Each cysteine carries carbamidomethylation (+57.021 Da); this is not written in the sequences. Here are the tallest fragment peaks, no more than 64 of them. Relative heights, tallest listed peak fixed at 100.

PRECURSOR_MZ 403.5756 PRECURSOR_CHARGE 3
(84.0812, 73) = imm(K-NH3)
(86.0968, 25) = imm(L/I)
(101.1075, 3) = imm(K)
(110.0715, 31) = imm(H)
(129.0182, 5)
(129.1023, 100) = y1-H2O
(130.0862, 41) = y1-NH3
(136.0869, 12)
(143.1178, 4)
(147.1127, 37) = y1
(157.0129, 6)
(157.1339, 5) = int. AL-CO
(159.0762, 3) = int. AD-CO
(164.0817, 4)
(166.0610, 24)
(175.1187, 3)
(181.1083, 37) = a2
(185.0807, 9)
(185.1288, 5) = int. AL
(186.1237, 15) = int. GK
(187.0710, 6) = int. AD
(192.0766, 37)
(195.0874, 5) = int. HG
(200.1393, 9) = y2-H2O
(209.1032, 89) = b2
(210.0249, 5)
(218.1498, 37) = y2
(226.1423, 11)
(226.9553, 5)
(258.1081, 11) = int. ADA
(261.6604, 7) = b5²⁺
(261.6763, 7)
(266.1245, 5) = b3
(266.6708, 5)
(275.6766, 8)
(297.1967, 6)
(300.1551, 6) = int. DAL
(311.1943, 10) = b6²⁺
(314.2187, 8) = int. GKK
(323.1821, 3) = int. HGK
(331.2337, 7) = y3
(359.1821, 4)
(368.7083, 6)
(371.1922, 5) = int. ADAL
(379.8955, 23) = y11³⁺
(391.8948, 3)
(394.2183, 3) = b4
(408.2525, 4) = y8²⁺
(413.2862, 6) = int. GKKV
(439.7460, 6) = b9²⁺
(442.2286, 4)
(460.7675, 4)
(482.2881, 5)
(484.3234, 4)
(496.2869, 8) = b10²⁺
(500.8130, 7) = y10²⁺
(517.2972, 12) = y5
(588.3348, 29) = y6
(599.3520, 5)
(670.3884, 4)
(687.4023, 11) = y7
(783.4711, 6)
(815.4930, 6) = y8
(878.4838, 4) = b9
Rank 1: AHGKKVADALAK
Confidence: confident, 99%
Next best: -
Modifications: none; Chemical formula: C53H93N17O15; Calculated monoisotopic mass: 1207.7037 Da; Error: +1.0 ppm; Matched intensity: 78%; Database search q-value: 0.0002; Neutral mass: 1207.705 Da; Order taken from the database: D8-A9

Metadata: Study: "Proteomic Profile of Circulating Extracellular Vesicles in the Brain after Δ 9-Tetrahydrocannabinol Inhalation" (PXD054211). The sample was obtained from Rattus norvegicus. Conditions of this sample: strain: Wistar; material: cerebrospinal fluid extracellular vesicles; extract: size-exclusion EV isolation, RIPA lysis, tryptic digest. Proteolysis was carried out with trypsin. Tandem mass spectra were obtained on Q Exactive HF-X.